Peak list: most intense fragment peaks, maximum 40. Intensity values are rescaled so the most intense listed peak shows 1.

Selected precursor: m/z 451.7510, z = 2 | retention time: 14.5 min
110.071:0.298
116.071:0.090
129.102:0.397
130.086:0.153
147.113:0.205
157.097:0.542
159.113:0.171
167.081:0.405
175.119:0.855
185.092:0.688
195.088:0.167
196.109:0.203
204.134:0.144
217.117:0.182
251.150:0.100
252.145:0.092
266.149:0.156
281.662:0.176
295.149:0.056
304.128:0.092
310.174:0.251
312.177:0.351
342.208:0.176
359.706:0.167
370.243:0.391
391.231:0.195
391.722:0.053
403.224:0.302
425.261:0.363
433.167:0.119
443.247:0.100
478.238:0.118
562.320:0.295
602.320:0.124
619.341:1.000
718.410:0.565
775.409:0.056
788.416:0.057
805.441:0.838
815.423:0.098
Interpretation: PSVGHIHR (confident, 99%)
Chemical formula: C39H63N15O10; Calculated monoisotopic mass: 901.4882 Da; Precursor mass error: -0.9 ppm; Cleavages seen: 7 of 7; Taxon: Homo sapiens; Precursor neutral mass: 901.487 Da; Stretches of unproven order: none
Fragment ions:
| m/z | ion |
|---|---|
| 619.341 | y5 |
| 175.119 | y1 |
| 805.441 | y7 |
| 185.092 | b2 |
| 718.410 | y6 |
| 157.097 | a2 |
| 167.081 | b2-18 |
| 425.261 | y3 |
| 312.177 | y2 |
| 403.224 | y7(2+) |
| 110.071 | imm. H |
| 562.320 | y4 |
| 310.174 | y5(2+) |
| 281.662 | y4(2+) |
| 195.088 | GH internal |
| 359.706 | y6(2+) |
| 266.149 | b3-18 |
| 602.320 | y5-17 |
| 478.238 | b5 |
| 251.150 | HI internal |
| 788.416 | y7-17 |
| 295.149 | y2-17 |

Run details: The sample under study is from Homo sapiens. The sample: run type: fraction series; strain: MHCC97H; material: cells; health: hepatocellular carcinoma; method: Q Exactive, data-dependent LC-MS/MS. The data were collected using HCD fragmentation.